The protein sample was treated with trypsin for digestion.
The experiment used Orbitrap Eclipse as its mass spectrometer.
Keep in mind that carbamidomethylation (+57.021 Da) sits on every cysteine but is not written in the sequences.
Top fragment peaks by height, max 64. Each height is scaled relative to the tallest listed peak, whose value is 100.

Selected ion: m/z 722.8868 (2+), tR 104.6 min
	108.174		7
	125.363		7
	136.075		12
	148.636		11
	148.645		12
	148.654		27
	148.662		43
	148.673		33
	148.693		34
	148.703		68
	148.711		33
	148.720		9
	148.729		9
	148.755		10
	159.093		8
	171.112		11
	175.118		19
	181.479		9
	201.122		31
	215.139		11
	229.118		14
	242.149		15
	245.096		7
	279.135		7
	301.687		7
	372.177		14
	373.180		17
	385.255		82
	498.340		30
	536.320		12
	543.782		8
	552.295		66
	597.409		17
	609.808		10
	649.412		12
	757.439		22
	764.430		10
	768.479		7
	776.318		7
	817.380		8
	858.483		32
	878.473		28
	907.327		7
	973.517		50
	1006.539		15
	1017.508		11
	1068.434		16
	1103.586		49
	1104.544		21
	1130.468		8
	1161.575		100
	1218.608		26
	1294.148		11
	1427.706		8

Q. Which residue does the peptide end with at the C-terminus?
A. The residue is arginine (R).

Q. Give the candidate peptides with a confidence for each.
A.
1. LGIGMDTCVIPLR, probability 99%

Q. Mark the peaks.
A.
175.118	y1
385.255	y3
498.340	y4
597.409	y5
757.439	y6
858.483	y7
973.517	y8
1104.544	y9
1161.575	y10
171.112	b2

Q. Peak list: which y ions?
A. y1, y3, y4, y5, y6, y7, y8, y9 and y10.

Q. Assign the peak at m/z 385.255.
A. m/z 385.255 represents y3, namely the last 3 residues (PLR), charge 1+.

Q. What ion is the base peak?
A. m/z 1161.575 is labelled y10, which refers to the last 10 residues (GMDTCVIPLR), charge 1+.

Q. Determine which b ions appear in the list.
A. b2.